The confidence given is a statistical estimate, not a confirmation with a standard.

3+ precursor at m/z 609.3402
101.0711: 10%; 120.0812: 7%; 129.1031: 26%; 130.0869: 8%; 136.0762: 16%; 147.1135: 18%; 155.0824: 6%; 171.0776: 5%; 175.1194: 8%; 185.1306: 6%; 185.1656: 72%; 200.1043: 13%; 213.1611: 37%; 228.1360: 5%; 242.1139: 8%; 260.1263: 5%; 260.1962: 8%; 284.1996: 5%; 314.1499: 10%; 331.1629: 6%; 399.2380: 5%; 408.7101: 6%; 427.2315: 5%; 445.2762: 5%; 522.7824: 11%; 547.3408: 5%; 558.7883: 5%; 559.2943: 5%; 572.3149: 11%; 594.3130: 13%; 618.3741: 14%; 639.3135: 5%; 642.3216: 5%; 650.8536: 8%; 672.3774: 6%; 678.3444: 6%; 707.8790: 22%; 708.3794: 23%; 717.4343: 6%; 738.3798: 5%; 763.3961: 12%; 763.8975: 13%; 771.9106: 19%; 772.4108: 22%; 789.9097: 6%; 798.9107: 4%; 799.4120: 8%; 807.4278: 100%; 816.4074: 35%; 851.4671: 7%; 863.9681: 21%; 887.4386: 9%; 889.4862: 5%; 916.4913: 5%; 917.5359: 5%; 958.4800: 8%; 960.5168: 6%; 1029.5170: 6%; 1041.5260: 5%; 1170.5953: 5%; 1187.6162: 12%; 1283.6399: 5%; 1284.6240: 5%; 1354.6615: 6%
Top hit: VLAQNIAAERWENAIK
How sure: 99%
Lower-ranked matches: none close
Formula: C81H132N24O24
Monoisotopic mass: 1824.9846 Da
Error: +7.7 ppm
Intensity explained: 66%
Backbone bonds with an ion: 11 of 15
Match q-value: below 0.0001
Neutral mass: 1824.999 Da
Residues whose order the peaks leave open: A8-E9, R10-E12, N13-A14
Marked peaks:
807.4278 y14++
185.1656 a2
213.1611 b2
129.1031 y1-H2O
708.3794 y12++ isotope
707.8790 y12++
772.4108 y13++ isotope
863.9681 y15++
771.9106 y13++
147.1135 y1
594.3130 y10++
200.1043 int AQ
763.8975 y13-NH3++ isotope
763.3961 y13-NH3++
1187.6162 y10
101.0711 Imm-Q
130.0869 y1-NH3
260.1962 y2
650.8536 y11++
799.4120 y14-NH3++ isotope
185.1306 int LA
445.2762 y4
916.4913 y7
559.2943 y9++ isotope
427.2315 int LAQN
558.7883 y9++
228.1360 int NI
284.1996 b3
1170.5953 y10-NH3
798.9107 y14-NH3++

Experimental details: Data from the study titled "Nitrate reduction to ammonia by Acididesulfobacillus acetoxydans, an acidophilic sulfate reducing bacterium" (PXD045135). The sample was taken from Acididesulfobacillus acetoxydans. Conditions of this sample: strain: DSM 29876; material: cells; medium: anoxic basal medium with glycerol and yeast extract; time: mid-exponential phase; treatment: nitrate as electron acceptor (20 mM nitrate). Enzyme: trypsin. The measurements used Orbitrap Exploris 480 as the mass spectrometer and HCD for fragmentation.